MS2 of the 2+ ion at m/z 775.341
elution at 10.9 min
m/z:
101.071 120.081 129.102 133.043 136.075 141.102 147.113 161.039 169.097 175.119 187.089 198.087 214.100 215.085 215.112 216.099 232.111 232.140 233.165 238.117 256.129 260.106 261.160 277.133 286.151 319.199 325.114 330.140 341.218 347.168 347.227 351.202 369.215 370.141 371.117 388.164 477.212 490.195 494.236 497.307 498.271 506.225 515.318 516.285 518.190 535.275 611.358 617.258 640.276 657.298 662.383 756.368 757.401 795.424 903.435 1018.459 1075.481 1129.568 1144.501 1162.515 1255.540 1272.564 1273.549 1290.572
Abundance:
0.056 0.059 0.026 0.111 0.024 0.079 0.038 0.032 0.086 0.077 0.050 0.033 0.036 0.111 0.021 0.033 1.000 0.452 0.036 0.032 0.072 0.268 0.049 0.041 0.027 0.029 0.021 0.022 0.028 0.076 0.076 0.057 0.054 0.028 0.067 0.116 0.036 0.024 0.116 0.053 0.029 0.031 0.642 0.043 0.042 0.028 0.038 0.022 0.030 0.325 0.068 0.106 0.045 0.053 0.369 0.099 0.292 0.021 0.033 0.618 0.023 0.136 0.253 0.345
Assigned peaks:
Q immonium 101.071
F immonium 120.081
a1 133.043
Y immonium 136.075
y1 175.119
internal QS-H2O 198.087
y2-NH3 215.112
internal QS 216.099
a2 232.111
y2 232.140
b2 260.106
y3-NH3 330.140
y3 347.168
b3 388.164
y4-NH3 477.212
y4 494.236
y5-NH3 640.276
y5 657.298
y6 756.368
y7 903.435
y8 1018.459
y9 1075.481
y10-H2O 1144.501
y10 1162.515
y11-H2O 1272.564
y11-NH3 1273.549
y11 1290.572
Top candidate: C[+57.0215]VQSGDFVYFDGR
Posterior probability: 0.99
Mods: carbamidomethylation on C1 | Backbone bonds with an ion: 11 of 12 | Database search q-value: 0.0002 | Order not shown by the fragments: C1-V2

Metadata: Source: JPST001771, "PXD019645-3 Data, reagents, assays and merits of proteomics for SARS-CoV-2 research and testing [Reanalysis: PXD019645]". The sample: material: cells. The enzyme used for digestion was trypsin. The measurements were made on Orbitrap Fusion Lumos.